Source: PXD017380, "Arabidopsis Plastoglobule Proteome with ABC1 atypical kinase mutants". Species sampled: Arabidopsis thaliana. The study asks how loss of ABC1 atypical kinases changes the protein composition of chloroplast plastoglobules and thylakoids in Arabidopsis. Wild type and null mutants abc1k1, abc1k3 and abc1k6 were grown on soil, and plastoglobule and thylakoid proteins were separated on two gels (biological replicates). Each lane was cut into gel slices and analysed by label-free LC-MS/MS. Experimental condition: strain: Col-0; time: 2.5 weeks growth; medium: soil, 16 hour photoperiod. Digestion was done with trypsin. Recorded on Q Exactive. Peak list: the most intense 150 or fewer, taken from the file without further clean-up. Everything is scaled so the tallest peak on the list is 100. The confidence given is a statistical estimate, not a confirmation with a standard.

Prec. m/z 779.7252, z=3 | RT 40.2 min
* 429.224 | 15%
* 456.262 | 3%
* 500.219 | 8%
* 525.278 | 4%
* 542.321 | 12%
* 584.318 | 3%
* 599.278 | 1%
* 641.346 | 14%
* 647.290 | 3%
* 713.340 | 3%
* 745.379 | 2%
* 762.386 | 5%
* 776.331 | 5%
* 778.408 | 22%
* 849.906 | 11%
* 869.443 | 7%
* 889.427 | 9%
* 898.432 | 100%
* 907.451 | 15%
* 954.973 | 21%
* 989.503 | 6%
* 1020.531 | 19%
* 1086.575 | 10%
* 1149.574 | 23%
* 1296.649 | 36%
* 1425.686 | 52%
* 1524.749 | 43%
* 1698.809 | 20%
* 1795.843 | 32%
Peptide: NKWIPC[Propionamide]VEFELEHGFVYR
Probability correct: 85%
Could also be: anything else (prob. 15%)
Calculated mass: 2336.1412 Da; Bonds covered: 11 of 17; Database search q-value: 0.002
Fragment annotation: b(3) (429.224), int(PC[Propionamide]VE) (500.219), b(4)-NH3 (525.278), b(4) (542.321), y(4) (584.318), y(5) (641.346), int(PC[Propionamide]VEF) (647.290), y(11)²⁺ (713.340), int(PC[Propionamide]VEFE) (776.331), y(13)²⁺ (849.906), y(7)-H2O (889.427), y(14)²⁺ (898.432), y(7) (907.451), y(15)²⁺ (954.973), y(8) (1020.531), y(9) (1149.574), y(10) (1296.649), y(11) (1425.686), y(12) (1524.749), y(13) (1698.809), y(14) (1795.843)